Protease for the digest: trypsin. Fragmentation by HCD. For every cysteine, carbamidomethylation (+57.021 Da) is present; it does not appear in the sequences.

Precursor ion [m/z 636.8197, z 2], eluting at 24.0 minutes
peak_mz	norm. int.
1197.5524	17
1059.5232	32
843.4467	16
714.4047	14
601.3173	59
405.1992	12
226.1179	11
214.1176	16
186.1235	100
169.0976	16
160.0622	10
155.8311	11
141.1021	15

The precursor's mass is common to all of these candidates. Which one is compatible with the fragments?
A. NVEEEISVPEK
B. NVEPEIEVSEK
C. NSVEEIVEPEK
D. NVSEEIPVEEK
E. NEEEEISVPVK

The answer is D, NVSEEIPVEEK.

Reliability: confident
Labelled peaks: 186.12 is a2; 601.32 is y5; 1059.52 is y9; 214.12 is b2; 843.45 is y7; 714.40 is y6; 405.20 is y3